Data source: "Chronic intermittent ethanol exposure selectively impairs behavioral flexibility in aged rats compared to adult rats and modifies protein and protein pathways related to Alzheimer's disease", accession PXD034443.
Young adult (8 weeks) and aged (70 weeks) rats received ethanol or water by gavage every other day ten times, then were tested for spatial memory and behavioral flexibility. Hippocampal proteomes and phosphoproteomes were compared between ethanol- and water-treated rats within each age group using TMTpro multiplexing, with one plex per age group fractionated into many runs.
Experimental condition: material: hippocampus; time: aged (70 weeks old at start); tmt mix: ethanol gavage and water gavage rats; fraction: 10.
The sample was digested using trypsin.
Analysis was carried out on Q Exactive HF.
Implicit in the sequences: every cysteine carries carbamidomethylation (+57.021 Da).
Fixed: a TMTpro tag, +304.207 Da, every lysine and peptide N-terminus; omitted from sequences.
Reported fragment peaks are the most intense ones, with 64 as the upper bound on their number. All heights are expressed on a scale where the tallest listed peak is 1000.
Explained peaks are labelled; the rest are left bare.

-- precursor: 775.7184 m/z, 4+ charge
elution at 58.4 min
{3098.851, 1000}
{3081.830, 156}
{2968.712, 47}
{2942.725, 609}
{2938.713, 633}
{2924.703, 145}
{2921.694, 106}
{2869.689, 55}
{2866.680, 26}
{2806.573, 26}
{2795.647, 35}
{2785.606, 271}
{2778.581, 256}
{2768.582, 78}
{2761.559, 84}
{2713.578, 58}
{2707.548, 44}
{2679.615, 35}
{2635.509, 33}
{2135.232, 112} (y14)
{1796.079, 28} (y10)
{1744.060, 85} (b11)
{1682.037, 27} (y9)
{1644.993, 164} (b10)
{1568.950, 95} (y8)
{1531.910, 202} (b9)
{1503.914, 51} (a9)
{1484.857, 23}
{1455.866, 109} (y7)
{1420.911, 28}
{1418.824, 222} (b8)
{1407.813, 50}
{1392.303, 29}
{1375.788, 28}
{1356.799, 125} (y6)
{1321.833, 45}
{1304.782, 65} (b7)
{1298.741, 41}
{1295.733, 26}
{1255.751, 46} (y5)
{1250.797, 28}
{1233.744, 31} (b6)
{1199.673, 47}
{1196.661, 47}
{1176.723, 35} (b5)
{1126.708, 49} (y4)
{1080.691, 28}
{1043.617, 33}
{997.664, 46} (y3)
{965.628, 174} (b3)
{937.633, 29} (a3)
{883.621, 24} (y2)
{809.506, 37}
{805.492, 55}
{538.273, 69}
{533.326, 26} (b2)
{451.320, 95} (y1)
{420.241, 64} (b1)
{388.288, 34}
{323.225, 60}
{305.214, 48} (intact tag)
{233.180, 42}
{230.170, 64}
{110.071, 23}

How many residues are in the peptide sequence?
A total of 17 residues.

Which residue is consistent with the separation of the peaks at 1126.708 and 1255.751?
The step is 129.043; glutamate (E) has residue mass 129.043 and matches it.

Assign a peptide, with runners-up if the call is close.
DLKPNGANILVTEENKK (0.99)

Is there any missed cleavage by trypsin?
1 found, after K16.

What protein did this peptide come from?
E3 ubiquitin-protein ligase HUWE1 (Huwe1, P51593), residues 4268 to 4284; number of other genes with the same peptide: 1.